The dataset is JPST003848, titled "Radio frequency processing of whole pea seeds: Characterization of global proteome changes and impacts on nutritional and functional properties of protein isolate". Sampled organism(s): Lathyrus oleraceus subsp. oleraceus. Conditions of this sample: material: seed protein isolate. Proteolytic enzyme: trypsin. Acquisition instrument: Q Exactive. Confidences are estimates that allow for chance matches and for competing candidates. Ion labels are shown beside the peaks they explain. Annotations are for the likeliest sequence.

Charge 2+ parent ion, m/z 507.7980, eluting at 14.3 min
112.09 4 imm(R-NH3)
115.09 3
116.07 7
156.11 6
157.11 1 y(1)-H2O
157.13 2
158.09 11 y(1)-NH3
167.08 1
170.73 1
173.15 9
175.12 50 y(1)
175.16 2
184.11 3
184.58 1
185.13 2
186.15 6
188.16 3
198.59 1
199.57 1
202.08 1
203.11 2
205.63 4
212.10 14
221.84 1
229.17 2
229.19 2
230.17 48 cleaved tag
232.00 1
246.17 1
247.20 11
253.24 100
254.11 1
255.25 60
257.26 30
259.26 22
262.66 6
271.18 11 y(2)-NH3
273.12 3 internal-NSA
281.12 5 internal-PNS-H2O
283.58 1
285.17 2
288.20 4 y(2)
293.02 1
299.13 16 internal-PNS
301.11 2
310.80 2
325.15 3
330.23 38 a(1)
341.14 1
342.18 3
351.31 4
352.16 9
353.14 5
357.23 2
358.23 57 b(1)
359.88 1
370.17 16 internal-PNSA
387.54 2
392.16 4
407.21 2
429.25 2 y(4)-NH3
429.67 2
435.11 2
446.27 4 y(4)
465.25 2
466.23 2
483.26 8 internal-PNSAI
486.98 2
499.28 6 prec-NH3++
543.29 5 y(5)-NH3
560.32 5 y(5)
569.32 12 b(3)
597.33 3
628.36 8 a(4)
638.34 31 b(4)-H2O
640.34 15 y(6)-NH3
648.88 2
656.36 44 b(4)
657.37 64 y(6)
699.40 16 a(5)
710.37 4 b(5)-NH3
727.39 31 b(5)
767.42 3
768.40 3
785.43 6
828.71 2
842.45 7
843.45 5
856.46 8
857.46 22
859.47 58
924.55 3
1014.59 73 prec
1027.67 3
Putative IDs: {"(tmt)-QPNSAIR": "98%"}
Molecular formula: C40[13C]4H76N13[15N]O13
Calculated monoisotopic mass: 1013.5821 Da
Error: -0.6 ppm
Explained intensity: 55%
Bond coverage: 6 of 6
Measured neutral mass: 1013.581 Da
Stretches of unproven order: none